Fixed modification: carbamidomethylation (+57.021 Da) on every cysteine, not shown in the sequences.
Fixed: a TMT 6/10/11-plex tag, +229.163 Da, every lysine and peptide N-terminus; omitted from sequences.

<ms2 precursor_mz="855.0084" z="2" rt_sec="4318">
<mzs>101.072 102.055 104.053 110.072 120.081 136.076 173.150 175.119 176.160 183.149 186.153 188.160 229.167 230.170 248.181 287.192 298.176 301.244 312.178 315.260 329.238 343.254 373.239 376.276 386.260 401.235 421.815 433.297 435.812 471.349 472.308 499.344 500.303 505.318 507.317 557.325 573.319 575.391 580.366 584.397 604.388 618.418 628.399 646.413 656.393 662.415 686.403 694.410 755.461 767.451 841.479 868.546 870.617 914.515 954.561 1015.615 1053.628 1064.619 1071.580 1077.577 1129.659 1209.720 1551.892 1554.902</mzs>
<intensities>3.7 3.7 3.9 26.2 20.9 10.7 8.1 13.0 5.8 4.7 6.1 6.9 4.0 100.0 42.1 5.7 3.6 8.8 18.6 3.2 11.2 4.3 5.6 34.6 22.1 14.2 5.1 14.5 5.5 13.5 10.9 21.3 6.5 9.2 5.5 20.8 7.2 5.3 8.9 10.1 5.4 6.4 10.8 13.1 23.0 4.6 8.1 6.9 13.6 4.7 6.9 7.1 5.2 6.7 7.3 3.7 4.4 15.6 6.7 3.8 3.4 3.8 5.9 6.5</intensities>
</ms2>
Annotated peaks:
- 376.276: y1
- 433.297: y2
- 580.366: y3
- 694.410: y4
- 841.479: y5
- 954.561: y6
- 1053.628: y7
- 1209.720: y9
- 287.192: b1
- 401.235: b2
- 500.303: b3
- 557.325: b4
- 656.393: b5
- 755.461: b6
- 868.546: b7
- 1015.615: b8
- 1129.659: b9
- 373.239: a2
- 472.308: a3
- 628.399: a5
- 120.081: immonium F
- 230.170: whole tag
Top hit: GNVGVVLFNFGK (prob. 0.99)
Mods: only the fixed ones
Chemical formula: C75[13C]8H131N17[15N]2O19
Matched intensity: 46%
Protein: Deoxyuridine 5'-triphosphate nucleotidohydrolase (Dut, Q9CQ43)
Residues: 105-116
Species: Mus musculus
Neutral mass: 1708.002 Da

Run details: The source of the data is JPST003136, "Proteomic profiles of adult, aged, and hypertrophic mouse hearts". The analysed material came from Mus musculus. The study examines how protein isoform usage in the mouse heart changes with age and with isoproterenol-induced pathological hypertrophy, compared with the fetal gene program. Adult and aged mice of both sexes received saline or isoproterenol by osmotic pump for 7 or 14 days. Left ventricle proteomes were multiplexed with TMT 10-plex. Recorded for this sample: strain: C57BL/6J; material: heart left ventricle. Digestion of the proteins employed trypsin. Precursors were fragmented using HCD; instrument: Q Exactive.